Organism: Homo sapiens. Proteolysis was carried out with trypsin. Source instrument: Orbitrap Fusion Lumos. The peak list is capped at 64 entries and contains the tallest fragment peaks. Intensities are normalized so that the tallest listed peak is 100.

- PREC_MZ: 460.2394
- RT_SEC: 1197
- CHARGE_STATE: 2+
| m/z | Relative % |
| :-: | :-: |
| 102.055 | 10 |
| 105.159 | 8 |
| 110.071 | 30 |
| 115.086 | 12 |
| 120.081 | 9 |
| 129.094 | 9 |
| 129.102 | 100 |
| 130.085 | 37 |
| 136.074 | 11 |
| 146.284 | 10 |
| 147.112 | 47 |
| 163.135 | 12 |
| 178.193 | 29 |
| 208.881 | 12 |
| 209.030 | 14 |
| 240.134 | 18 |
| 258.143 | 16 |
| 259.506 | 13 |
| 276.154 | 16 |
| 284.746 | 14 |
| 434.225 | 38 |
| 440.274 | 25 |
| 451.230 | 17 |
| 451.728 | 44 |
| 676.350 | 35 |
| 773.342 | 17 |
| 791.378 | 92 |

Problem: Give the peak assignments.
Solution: 147.112 = y(1); 276.154 = y(2); 434.225 = y(4); 676.350 = y(6); 791.378 = y(7); 129.102 = y(1)-H2O; 130.085 = y(1)-NH3; 258.143 = y(2)-H2O; 451.230 = p-H2O²⁺; 451.728 = p-NH3²⁺; 102.055 = E immonium

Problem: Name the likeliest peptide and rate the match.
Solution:
#1 KDEISAEK (99%)

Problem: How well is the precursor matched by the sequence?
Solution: Theory gives m/z 460.2402; the error is then -1.7 ppm.